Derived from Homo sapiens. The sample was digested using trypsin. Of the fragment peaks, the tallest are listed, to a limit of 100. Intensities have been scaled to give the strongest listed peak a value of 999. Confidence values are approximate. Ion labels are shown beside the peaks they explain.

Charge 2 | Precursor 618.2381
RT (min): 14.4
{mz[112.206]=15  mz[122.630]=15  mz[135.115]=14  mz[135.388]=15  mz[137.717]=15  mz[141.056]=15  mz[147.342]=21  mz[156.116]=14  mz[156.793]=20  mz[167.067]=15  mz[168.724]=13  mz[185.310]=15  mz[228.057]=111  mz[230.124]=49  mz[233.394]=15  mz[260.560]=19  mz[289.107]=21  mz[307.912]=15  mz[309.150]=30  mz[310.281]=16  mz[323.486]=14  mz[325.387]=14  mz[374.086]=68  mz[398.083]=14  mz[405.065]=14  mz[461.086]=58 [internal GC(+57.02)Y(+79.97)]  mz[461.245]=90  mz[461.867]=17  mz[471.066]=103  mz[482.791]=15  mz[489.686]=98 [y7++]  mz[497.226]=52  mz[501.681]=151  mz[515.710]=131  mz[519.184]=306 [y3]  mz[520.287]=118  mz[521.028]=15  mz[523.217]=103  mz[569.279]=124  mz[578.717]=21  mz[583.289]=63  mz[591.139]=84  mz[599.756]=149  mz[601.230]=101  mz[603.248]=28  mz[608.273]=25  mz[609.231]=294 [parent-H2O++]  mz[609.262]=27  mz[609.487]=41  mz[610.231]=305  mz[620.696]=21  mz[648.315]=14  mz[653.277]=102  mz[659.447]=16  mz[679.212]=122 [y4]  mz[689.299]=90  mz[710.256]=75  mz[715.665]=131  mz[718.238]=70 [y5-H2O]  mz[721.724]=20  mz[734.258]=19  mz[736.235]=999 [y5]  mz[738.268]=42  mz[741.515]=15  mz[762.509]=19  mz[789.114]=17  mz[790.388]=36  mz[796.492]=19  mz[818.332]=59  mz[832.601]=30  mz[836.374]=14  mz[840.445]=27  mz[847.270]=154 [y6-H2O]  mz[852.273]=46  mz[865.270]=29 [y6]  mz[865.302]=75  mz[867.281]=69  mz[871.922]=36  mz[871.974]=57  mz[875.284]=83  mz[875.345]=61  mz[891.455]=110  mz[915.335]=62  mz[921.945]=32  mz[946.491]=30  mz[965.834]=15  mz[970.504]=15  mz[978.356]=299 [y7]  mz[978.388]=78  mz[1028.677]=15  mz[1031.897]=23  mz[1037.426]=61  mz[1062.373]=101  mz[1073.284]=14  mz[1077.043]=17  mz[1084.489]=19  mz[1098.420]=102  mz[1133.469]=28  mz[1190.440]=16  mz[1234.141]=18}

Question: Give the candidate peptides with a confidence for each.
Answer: QELEGC(+57.02)Y(+79.97)EK
Certainty: confident, 98%

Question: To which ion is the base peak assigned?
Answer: What appears at m/z 736.235 is y5, namely the last 5 residues (GCYEK), charge 1+.

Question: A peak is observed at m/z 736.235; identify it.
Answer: The peak at m/z 736.235 is assigned to y5, which represents the last 5 residues (GCYEK), charge 1+.

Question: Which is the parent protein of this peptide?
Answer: Angiomotin (AMOT, Q4VCS5), residues 450 to 458.